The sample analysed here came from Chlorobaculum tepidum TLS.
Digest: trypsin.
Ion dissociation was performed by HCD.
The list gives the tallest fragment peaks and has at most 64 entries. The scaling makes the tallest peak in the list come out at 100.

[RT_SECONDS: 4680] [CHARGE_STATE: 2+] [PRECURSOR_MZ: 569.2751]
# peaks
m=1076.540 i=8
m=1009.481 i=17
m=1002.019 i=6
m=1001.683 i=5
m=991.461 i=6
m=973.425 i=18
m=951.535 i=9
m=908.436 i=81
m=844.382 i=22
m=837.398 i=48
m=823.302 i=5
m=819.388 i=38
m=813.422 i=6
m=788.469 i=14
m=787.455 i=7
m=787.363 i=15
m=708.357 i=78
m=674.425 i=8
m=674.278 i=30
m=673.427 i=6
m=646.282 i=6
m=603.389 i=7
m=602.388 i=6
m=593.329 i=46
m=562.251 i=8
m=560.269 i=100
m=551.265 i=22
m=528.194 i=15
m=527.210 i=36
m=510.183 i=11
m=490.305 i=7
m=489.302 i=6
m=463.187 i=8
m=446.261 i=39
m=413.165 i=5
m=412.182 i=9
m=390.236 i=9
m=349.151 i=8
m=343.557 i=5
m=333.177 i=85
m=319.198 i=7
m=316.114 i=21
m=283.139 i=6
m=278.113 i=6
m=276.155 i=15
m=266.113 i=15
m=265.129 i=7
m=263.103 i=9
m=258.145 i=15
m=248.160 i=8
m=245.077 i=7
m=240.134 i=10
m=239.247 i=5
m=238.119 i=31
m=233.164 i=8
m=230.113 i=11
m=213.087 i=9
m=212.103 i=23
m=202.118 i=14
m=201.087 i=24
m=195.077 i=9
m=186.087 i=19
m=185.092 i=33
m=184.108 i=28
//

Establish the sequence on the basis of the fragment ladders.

The precursor's neutral mass is 1136.536 Da, given m/z 569.2751 and charge 2+.

y ions in order from the C-terminus, measured from water plus a proton (19.018):
y2 276.155: +257.137 = possibly E + K, or R + T (order not shown)
y3 333.177: +57.022 = G
y4 446.261: +113.084 = L/I
y5 593.329: +147.068 = F
y6 708.357: +115.028 = D
y7 837.398: +129.041 = E
y8 908.436: +71.038 = A
y9 1009.481: +101.045 = T
Subtracting the last y ion from MH+: 128.06 = Q

Partial sequence: QTAEDFLG<gap 257.137>. I and L are not distinguished.

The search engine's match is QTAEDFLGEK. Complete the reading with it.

- EK: calculated 257.138, observed 257.137
Total: 1136.535 Da calculated, 1136.536 Da from the precursor.

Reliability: almost certain
Peak annotations: p-H2O²⁺ (560.27), y3 (333.18), y8 (908.44), y6 (708.36), y7 (837.40), y5 (593.33), y4 (446.26), y7-H2O (819.39), b5-H2O (527.21), b6-H2O (674.28), AE internal (201.09), b2-H2O (212.10), b8-H2O (844.38), AED internal (316.11), b9-H2O (973.43), y9 (1009.48), b7-H2O (787.36), y2 (276.16), y2-H2O (258.15), b5-NH3 (528.19), a2 (202.12), b2 (230.11), b2-NH3 (213.09), b4-H2O (412.18), DF internal (263.10), ED internal (245.08), b3-H2O (283.14), b4-NH3 (413.17)
Likely also present: ANYNALVAATK (2+), giving b2 (186.09), y2 (248.16), y3 (319.20), b3 (349.15), y4 (390.24), y5 (489.30), y6 (602.39), y7 (673.43)